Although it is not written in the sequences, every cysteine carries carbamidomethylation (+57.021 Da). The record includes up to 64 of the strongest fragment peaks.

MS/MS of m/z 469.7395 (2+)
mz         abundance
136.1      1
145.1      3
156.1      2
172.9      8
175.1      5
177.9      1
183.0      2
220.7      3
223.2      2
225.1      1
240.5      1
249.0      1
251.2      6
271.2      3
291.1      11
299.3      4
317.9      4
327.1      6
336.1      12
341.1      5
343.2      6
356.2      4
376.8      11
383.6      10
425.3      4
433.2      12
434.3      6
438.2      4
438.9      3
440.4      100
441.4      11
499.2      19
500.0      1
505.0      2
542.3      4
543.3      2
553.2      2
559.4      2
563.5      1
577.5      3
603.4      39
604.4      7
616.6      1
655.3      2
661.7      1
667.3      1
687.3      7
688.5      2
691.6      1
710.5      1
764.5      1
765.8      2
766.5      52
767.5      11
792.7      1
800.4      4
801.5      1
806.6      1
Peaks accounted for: 175.1 is y1 +R, 343.2 is y3 +AP, 440.4 is y4 +P, 220.7 is y4^2+, 603.4 is y5 +Y, 766.5 is y6 +Y, 383.6 is y6^2+, 336.1 is b3 +TAY, 499.2 is b4 +Y, 145.1 is a2, 441.4 is y4 isotope, 604.4 is y5 isotope, 767.5 is y6 isotope
Putative IDs:
- TAYYPAPR - 0.99
Error: -1.4 ppm; Source protein: Penicillin-binding protein H (pbpH, Q796K8); Protein positions: 60-67; Protein's organism: Bacillus subtilis; Order taken from the database: T1-A2, A6-P7

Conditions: In terms of species, the sample is from Bacillus subtilis subsp. subtilis str. 168. The sample: strain: 168; material: cells; medium: LB; extract: anti-FLAG affinity pull-down, in-gel tryptic digest. Proteins were digested with trypsin. Acquisition instrument: Q Exactive Plus. The fragment scans are low resolution (about ±0.5 m/z).